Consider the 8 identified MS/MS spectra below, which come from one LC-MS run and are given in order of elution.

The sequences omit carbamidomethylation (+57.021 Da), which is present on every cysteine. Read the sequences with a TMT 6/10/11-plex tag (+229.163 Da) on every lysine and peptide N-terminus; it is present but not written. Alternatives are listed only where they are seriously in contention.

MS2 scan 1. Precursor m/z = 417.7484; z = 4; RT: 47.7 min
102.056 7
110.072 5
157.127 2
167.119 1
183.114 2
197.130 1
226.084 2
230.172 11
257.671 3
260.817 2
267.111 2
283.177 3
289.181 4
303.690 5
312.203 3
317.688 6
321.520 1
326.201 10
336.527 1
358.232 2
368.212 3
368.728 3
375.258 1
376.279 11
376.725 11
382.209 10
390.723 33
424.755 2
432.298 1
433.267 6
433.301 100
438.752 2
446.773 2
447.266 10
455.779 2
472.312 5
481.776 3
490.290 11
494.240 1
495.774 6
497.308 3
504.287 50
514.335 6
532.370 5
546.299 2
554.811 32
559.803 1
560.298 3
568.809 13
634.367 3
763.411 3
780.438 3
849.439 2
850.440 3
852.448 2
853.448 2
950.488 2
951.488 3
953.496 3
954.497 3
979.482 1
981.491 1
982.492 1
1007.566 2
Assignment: QRHEINEVGK [99%]
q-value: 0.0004
Protein: Lysine 2,3-aminomutase YodO family protein (Dhaf_1337, B8G275)
Taxon: Desulfitobacterium hafniense
Labelled peaks:
102.056 7 (imm E)
110.072 5 (imm H)
157.127 2 (unknown)
167.119 1 (unknown)
183.114 2 (unknown)
197.130 1 (unknown)
226.084 2 (unknown)
230.172 11 (whole tag)
257.671 3 (b2 2+)
260.817 2 (b4 3+)
267.111 2 (int. HE)
283.177 3 (unknown)
289.181 4 (unknown)
303.690 5 (unknown)
312.203 3 (unknown)
317.688 6 (b3-NH3 2+)
321.520 1 (unknown)
326.201 10 (b3 2+)
336.527 1 (b6 3+)
358.232 2 (b1)
368.212 3 (unknown)
368.728 3 (unknown)
375.258 1 (unknown)
376.279 11 (y1)
376.725 11 (unknown)
382.209 10 (b4-NH3 2+)
390.723 33 (b4 2+)
424.755 2 (unknown)
432.298 1 (unknown)
433.267 6 (unknown)
433.301 100 (y2)
438.752 2 (b5-NH3 2+)
446.773 2 (unknown)
447.266 10 (b5 2+)
455.779 2 (unknown)
472.312 5 (unknown)
481.776 3 (unknown)
490.290 11 (unknown)
494.240 1 (int. HEIN)
495.774 6 (b6-NH3 2+)
497.308 3 (b2-NH3)
504.287 50 (b6 2+)
514.335 6 (b2)
532.370 5 (y3)
546.299 2 (unknown)
554.811 32 (unknown)
559.803 1 (b7-H2O 2+)
560.298 3 (b7-NH3 2+)
568.809 13 (b7 2+)
634.367 3 (b3-NH3)
763.411 3 (b4-NH3)
780.438 3 (b4)
849.439 2 (unknown)
850.440 3 (unknown)
852.448 2 (unknown)
853.448 2 (unknown)
950.488 2 (unknown)
951.488 3 (unknown)
953.496 3 (unknown)
954.497 3 (unknown)
979.482 1 (unknown)
981.491 1 (unknown)
982.492 1 (unknown)
1007.566 2 (b6)

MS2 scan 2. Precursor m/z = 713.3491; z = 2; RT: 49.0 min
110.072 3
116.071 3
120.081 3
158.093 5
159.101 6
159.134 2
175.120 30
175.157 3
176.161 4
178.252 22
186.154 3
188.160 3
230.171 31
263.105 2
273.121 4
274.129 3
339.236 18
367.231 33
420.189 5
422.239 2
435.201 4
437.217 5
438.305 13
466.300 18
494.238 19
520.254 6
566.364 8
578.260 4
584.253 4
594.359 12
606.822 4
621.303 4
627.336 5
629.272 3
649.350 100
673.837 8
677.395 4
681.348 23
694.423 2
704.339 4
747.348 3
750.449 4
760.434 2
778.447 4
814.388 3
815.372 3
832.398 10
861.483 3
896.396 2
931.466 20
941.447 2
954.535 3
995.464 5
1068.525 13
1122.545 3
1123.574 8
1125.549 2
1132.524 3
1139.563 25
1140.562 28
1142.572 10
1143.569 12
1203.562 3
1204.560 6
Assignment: HVQM[Oxidation]TM[Oxidation]FDR [99%]
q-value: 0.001
Protein: GTPase Obg (obg, B8FUR9)
Taxon: Desulfitobacterium hafniense
Labelled peaks:
110.072 3 (imm H)
116.071 3 (unknown)
120.081 3 (imm F)
158.093 5 (y1-NH3)
159.101 6 (unknown)
159.134 2 (unknown)
175.120 30 (y1)
175.157 3 (unknown)
176.161 4 (unknown)
178.252 22 (unknown)
186.154 3 (unknown)
188.160 3 (unknown)
230.171 31 (whole tag)
263.105 2 (unknown)
273.121 4 (y2-NH3)
274.129 3 (unknown)
339.236 18 (a1)
367.231 33 (b1)
420.189 5 (y3-NH3)
422.239 2 (unknown)
435.201 4 (unknown)
437.217 5 (y3)
438.305 13 (a2)
466.300 18 (b2)
494.238 19 (unknown)
520.254 6 (y4-CH4SO)
566.364 8 (a3)
578.260 4 (unknown)
584.253 4 (y4)
594.359 12 (b3)
606.822 4 (unknown)
621.303 4 (y5-CH4SO)
627.336 5 (unknown)
629.272 3 (unknown)
649.350 100 (unknown)
673.837 8 (unknown)
677.395 4 (b4-CH4SO)
681.348 23 (prec-CH4SO 2+)
694.423 2 (unknown)
704.339 4 (prec-H2O 2+)
747.348 3 (unknown)
750.449 4 (unknown)
760.434 2 (unknown)
778.447 4 (b5-CH4SO)
814.388 3 (unknown)
815.372 3 (unknown)
832.398 10 (unknown)
861.483 3 (unknown)
896.396 2 (y7-CH4SO)
931.466 20 (unknown)
941.447 2 (unknown)
954.535 3 (unknown)
995.464 5 (y8-CH4SO)
1068.525 13 (unknown)
1122.545 3 (unknown)
1123.574 8 (unknown)
1125.549 2 (unknown)
1132.524 3 (unknown)
1139.563 25 (unknown)
1140.562 28 (unknown)
1142.572 10 (unknown)
1143.569 12 (unknown)
1203.562 3 (unknown)
1204.560 6 (unknown)

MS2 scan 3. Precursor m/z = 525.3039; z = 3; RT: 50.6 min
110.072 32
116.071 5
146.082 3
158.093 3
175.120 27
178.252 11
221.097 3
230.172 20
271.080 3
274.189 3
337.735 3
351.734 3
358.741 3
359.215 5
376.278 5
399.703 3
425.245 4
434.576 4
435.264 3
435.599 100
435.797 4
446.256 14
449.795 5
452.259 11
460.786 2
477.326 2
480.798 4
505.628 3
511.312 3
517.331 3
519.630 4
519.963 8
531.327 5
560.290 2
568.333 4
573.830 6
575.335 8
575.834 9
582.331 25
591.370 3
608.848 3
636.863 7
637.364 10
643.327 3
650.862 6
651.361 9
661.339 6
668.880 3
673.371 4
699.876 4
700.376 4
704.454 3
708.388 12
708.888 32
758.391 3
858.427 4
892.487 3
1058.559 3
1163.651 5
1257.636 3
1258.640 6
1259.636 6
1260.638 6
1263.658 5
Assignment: EKGFENHVR [99%]
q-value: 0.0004
Protein: PEP-utilising protein mobile region (Dhaf_4241, B8FUH8)
Taxon: Desulfitobacterium hafniense
Labelled peaks:
110.072 32 (imm H)
116.071 5 (unknown)
146.082 3 (unknown)
158.093 3 (y1-NH3)
175.120 27 (y1)
178.252 11 (unknown)
221.097 3 (unknown)
230.172 20 (whole tag)
271.080 3 (unknown)
274.189 3 (y2)
337.735 3 (unknown)
351.734 3 (unknown)
358.741 3 (b2 2+)
359.215 5 (b1)
376.278 5 (unknown)
399.703 3 (unknown)
425.245 4 (unknown)
434.576 4 (unknown)
435.264 3 (unknown)
435.599 100 (unknown)
435.797 4 (unknown)
446.256 14 (unknown)
449.795 5 (unknown)
452.259 11 (unknown)
460.786 2 (b4 2+)
477.326 2 (unknown)
480.798 4 (unknown)
505.628 3 (unknown)
511.312 3 (unknown)
517.331 3 (unknown)
519.630 4 (prec-NH3 3+)
519.963 8 (unknown)
531.327 5 (unknown)
560.290 2 (unknown)
568.333 4 (unknown)
573.830 6 (unknown)
575.335 8 (unknown)
575.834 9 (unknown)
582.331 25 (b6 2+)
591.370 3 (unknown)
608.848 3 (unknown)
636.863 7 (unknown)
637.364 10 (unknown)
643.327 3 (unknown)
650.862 6 (b7 2+)
651.361 9 (b7 2+ isotope)
661.339 6 (unknown)
668.880 3 (unknown)
673.371 4 (unknown)
699.876 4 (unknown)
700.376 4 (unknown)
704.454 3 (unknown)
708.388 12 (unknown)
708.888 32 (unknown)
758.391 3 (unknown)
858.427 4 (y7)
892.487 3 (unknown)
1058.559 3 (unknown)
1163.651 5 (b6)
1257.636 3 (unknown)
1258.640 6 (unknown)
1259.636 6 (unknown)
1260.638 6 (unknown)
1263.658 5 (unknown)

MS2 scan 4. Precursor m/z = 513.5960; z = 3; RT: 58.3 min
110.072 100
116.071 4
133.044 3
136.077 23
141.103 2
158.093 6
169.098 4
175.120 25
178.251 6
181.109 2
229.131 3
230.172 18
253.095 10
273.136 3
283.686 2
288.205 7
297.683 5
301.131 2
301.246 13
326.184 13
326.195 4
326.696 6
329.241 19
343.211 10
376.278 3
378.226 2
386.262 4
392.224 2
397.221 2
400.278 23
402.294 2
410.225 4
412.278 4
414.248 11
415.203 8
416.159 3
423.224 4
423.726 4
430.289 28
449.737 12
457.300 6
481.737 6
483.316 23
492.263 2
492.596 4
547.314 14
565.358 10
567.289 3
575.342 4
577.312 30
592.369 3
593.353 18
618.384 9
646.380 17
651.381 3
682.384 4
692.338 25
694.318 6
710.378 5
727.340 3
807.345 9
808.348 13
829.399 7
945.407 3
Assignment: VAM[Oxidation]YHDYAPAR [99%]
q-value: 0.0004
Protein: Molybdopterin oxidoreductase (Dhaf_4690, B8FXT6)
Taxon: Desulfitobacterium hafniense
Labelled peaks:
110.072 100 (imm H)
116.071 4 (unknown)
133.044 3 (unknown)
136.077 23 (imm Y)
141.103 2 (int. AP-CO)
158.093 6 (y1-NH3)
169.098 4 (int. AP)
175.120 25 (y1)
178.251 6 (unknown)
181.109 2 (unknown)
229.131 3 (y2-NH3)
230.172 18 (whole tag)
253.095 10 (int. HD)
273.136 3 (int. YH-CO)
283.686 2 (unknown)
288.205 7 (unknown)
297.683 5 (unknown)
301.131 2 (int. YH)
301.246 13 (a1)
326.184 13 (y3-NH3)
326.195 4 (unknown)
326.696 6 (unknown)
329.241 19 (b1)
343.211 10 (y3)
376.278 3 (unknown)
378.226 2 (unknown)
386.262 4 (unknown)
392.224 2 (unknown)
397.221 2 (y4-NH3)
400.278 23 (b2)
402.294 2 (unknown)
410.225 4 (unknown)
412.278 4 (unknown)
414.248 11 (y4)
415.203 8 (y7 2+)
416.159 3 (int. YHD)
423.224 4 (unknown)
423.726 4 (unknown)
430.289 28 (unknown)
449.737 12 (unknown)
457.300 6 (unknown)
481.737 6 (b6 2+)
483.316 23 (b3-CH4SO)
492.263 2 (prec-CH4SO 3+)
492.596 4 (unknown)
547.314 14 (b3)
565.358 10 (unknown)
567.289 3 (unknown)
575.342 4 (unknown)
577.312 30 (y5)
592.369 3 (unknown)
593.353 18 (unknown)
618.384 9 (unknown)
646.380 17 (b4-CH4SO)
651.381 3 (unknown)
682.384 4 (a4)
692.338 25 (y6)
694.318 6 (unknown)
710.378 5 (b4)
727.340 3 (unknown)
807.345 9 (unknown)
808.348 13 (unknown)
829.399 7 (y7)
945.407 3 (unknown)

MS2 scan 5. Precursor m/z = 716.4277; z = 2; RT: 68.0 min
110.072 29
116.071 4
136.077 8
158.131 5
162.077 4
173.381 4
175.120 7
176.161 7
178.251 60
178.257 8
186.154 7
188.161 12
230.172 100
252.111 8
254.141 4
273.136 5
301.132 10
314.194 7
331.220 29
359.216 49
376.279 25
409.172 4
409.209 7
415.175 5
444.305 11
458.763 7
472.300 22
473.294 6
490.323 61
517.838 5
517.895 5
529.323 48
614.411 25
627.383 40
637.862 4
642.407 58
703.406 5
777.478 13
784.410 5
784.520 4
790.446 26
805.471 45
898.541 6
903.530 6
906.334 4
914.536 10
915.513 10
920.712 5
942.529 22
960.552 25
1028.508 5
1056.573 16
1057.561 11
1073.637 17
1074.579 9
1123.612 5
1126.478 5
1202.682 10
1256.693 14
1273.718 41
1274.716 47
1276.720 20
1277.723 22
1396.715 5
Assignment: ELGLYHNK [99%]
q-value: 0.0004
Protein: Endonuclease III (nth, B8G019)
Taxon: Desulfitobacterium hafniense
Labelled peaks:
110.072 29 (imm H)
116.071 4 (unknown)
136.077 8 (imm Y)
158.131 5 (unknown)
162.077 4 (unknown)
173.381 4 (unknown)
175.120 7 (unknown)
176.161 7 (unknown)
178.251 60 (unknown)
178.257 8 (unknown)
186.154 7 (unknown)
188.161 12 (unknown)
230.172 100 (whole tag)
252.111 8 (int. HN)
254.141 4 (unknown)
273.136 5 (int. YH-CO)
301.132 10 (int. YH)
314.194 7 (unknown)
331.220 29 (a1)
359.216 49 (b1)
376.279 25 (y1)
409.172 4 (unknown)
409.209 7 (unknown)
415.175 5 (int. YHN)
444.305 11 (a2)
458.763 7 (unknown)
472.300 22 (b2)
473.294 6 (y2-NH3)
490.323 61 (y2)
517.838 5 (unknown)
517.895 5 (unknown)
529.323 48 (b3)
614.411 25 (a4)
627.383 40 (y3)
637.862 4 (unknown)
642.407 58 (b4)
703.406 5 (unknown)
777.478 13 (a5)
784.410 5 (unknown)
784.520 4 (unknown)
790.446 26 (y4)
805.471 45 (b5)
898.541 6 (unknown)
903.530 6 (y5)
906.334 4 (unknown)
914.536 10 (a6)
915.513 10 (unknown)
920.712 5 (unknown)
942.529 22 (b6)
960.552 25 (y6)
1028.508 5 (unknown)
1056.573 16 (b7)
1057.561 11 (unknown)
1073.637 17 (y7)
1074.579 9 (unknown)
1123.612 5 (unknown)
1126.478 5 (unknown)
1202.682 10 (unknown)
1256.693 14 (unknown)
1273.718 41 (unknown)
1274.716 47 (unknown)
1276.720 20 (unknown)
1277.723 22 (unknown)
1396.715 5 (unknown)

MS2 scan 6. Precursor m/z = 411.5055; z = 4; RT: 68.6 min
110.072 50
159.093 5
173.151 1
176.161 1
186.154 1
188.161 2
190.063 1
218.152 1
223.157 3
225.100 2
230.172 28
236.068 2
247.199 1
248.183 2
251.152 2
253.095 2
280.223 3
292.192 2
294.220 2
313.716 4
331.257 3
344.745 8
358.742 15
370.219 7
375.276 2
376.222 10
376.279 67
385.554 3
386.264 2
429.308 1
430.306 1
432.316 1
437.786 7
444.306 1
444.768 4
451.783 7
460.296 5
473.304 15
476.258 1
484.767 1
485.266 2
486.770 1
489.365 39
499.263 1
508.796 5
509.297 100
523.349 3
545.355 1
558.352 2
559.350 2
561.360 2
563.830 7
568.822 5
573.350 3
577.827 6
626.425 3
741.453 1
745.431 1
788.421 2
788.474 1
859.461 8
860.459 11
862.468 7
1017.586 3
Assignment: KEWDHLK [99%]
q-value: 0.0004
Protein: Proton-translocating NADH-quinone oxidoreductase, chain M (Dhaf_3742, B8FRJ8)
Taxon: Desulfitobacterium hafniense
Labelled peaks:
110.072 50 (imm H)
159.093 5 (imm W)
173.151 1 (unknown)
176.161 1 (unknown)
186.154 1 (unknown)
188.161 2 (unknown)
190.063 1 (unknown)
218.152 1 (unknown)
223.157 3 (int. HL-CO)
225.100 2 (int. DH-CO)
230.172 28 (whole tag)
236.068 2 (unknown)
247.199 1 (unknown)
248.183 2 (unknown)
251.152 2 (int. HL)
253.095 2 (int. DH)
280.223 3 (unknown)
292.192 2 (unknown)
294.220 2 (b1 2+)
313.716 4 (y3 2+)
331.257 3 (unknown)
344.745 8 (unknown)
358.742 15 (b2 2+)
370.219 7 (unknown)
375.276 2 (unknown)
376.222 10 (unknown)
376.279 67 (y1)
385.554 3 (b5 3+)
386.264 2 (unknown)
429.308 1 (unknown)
430.306 1 (unknown)
432.316 1 (unknown)
437.786 7 (unknown)
444.306 1 (unknown)
444.768 4 (unknown)
451.783 7 (b3 2+)
460.296 5 (unknown)
473.304 15 (unknown)
476.258 1 (unknown)
484.767 1 (unknown)
485.266 2 (unknown)
486.770 1 (unknown)
489.365 39 (y2)
499.263 1 (unknown)
508.796 5 (unknown)
509.297 100 (b4 2+)
523.349 3 (unknown)
545.355 1 (unknown)
558.352 2 (unknown)
559.350 2 (unknown)
561.360 2 (unknown)
563.830 7 (unknown)
568.822 5 (b5-H2O 2+)
573.350 3 (unknown)
577.827 6 (b5 2+)
626.425 3 (y3)
741.453 1 (y4)
745.431 1 (unknown)
788.421 2 (unknown)
788.474 1 (unknown)
859.461 8 (unknown)
860.459 11 (unknown)
862.468 7 (unknown)
1017.586 3 (b4)

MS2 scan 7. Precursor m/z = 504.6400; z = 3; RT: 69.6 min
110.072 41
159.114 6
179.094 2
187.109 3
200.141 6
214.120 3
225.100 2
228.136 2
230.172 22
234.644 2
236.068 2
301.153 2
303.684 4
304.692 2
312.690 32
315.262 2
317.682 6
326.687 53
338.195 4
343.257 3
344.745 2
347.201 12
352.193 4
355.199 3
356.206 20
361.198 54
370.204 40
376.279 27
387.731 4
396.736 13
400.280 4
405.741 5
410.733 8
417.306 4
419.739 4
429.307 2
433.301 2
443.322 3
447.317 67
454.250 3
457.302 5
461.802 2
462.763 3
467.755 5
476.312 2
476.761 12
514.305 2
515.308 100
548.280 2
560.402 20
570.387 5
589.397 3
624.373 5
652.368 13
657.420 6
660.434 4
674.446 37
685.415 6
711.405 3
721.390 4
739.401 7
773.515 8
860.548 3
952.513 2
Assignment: IGDHSVNIAK [99%]
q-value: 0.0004
Protein: Na/Pi-cotransporter II-related protein (Dhaf_0173, B8FZF8)
Taxon: Desulfitobacterium hafniense
Labelled peaks:
110.072 41 (imm H)
159.114 6 (int. SV-CO)
179.094 2 (unknown)
187.109 3 (int. SV)
200.141 6 (int. NI-CO)
214.120 3 (int. VN)
225.100 2 (int. HS)
228.136 2 (int. NI)
230.172 22 (whole tag)
234.644 2 (unknown)
236.068 2 (unknown)
301.153 2 (int. SVN)
303.684 4 (unknown)
304.692 2 (unknown)
312.690 32 (unknown)
315.262 2 (a1)
317.682 6 (b4-H2O 2+)
326.687 53 (b4 2+)
338.195 4 (unknown)
343.257 3 (b1)
344.745 2 (unknown)
347.201 12 (unknown)
352.193 4 (unknown)
355.199 3 (unknown)
356.206 20 (unknown)
361.198 54 (b5-H2O 2+)
370.204 40 (b5 2+)
376.279 27 (y1)
387.731 4 (unknown)
396.736 13 (unknown)
400.280 4 (b2)
405.741 5 (unknown)
410.733 8 (b6-H2O 2+)
417.306 4 (unknown)
419.739 4 (b6 2+)
429.307 2 (y2-H2O)
433.301 2 (unknown)
443.322 3 (unknown)
447.317 67 (y2)
454.250 3 (unknown)
457.302 5 (unknown)
461.802 2 (unknown)
462.763 3 (unknown)
467.755 5 (b7-H2O 2+)
476.312 2 (unknown)
476.761 12 (b7 2+)
514.305 2 (unknown)
515.308 100 (b3)
548.280 2 (unknown)
560.402 20 (y3)
570.387 5 (unknown)
589.397 3 (unknown)
624.373 5 (a4)
652.368 13 (b4)
657.420 6 (y4-NH3)
660.434 4 (unknown)
674.446 37 (y4)
685.415 6 (unknown)
711.405 3 (a5)
721.390 4 (b5-H2O)
739.401 7 (b5)
773.515 8 (y5)
860.548 3 (y6)
952.513 2 (b7)

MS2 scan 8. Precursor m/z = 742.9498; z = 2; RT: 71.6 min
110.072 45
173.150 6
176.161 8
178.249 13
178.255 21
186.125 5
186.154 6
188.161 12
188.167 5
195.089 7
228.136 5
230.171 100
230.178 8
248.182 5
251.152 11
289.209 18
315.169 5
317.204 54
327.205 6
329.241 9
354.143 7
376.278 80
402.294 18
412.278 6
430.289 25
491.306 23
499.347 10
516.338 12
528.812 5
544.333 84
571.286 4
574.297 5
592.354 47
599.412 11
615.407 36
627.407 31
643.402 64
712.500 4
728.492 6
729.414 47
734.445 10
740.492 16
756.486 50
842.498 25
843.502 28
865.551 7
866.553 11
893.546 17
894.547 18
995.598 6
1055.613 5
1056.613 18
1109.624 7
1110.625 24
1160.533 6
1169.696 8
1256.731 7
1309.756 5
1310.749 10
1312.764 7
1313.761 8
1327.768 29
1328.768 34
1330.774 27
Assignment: SINVLHTDK [99%]
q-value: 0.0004
Protein: Endoribonuclease L-PSP (Dhaf_1323, B8G261)
Taxon: Desulfitobacterium hafniense
Labelled peaks:
110.072 45 (imm H)
173.150 6 (unknown)
176.161 8 (unknown)
178.249 13 (unknown)
178.255 21 (unknown)
186.125 5 (unknown)
186.154 6 (unknown)
188.161 12 (unknown)
188.167 5 (unknown)
195.089 7 (unknown)
228.136 5 (int. IN)
230.171 100 (whole tag)
230.178 8 (unknown)
248.182 5 (unknown)
251.152 11 (int. LH)
289.209 18 (a1)
315.169 5 (unknown)
317.204 54 (b1)
327.205 6 (int. INV)
329.241 9 (unknown)
354.143 7 (int. HTD)
376.278 80 (y1)
402.294 18 (a2)
412.278 6 (b2-H2O)
430.289 25 (b2)
491.306 23 (y2)
499.347 10 (unknown)
516.338 12 (a3)
528.812 5 (unknown)
544.333 84 (b3)
571.286 4 (unknown)
574.297 5 (unknown)
592.354 47 (y3)
599.412 11 (unknown)
615.407 36 (a4)
627.407 31 (unknown)
643.402 64 (b4)
712.500 4 (unknown)
728.492 6 (a5)
729.414 47 (y4)
734.445 10 (unknown)
740.492 16 (unknown)
756.486 50 (b5)
842.498 25 (y5)
843.502 28 (unknown)
865.551 7 (a6)
866.553 11 (unknown)
893.546 17 (b6)
894.547 18 (b6 isotope)
995.598 6 (unknown)
1055.613 5 (y7)
1056.613 18 (unknown)
1109.624 7 (b8)
1110.625 24 (unknown)
1160.533 6 (unknown)
1169.696 8 (unknown)
1256.731 7 (unknown)
1309.756 5 (unknown)
1310.749 10 (unknown)
1312.764 7 (unknown)
1313.761 8 (unknown)
1327.768 29 (unknown)
1328.768 34 (unknown)
1330.774 27 (unknown)

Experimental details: Organism: Desulfitobacterium hafniense DCB-2. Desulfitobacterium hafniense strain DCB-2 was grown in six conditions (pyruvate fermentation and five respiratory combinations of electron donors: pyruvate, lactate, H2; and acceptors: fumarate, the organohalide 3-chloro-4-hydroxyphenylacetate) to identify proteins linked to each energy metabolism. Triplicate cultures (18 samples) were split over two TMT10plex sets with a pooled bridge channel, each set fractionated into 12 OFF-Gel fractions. Protease for the digest: trypsin. Note that the data were acquired on Orbitrap Fusion Lumos with HCD fragmentation.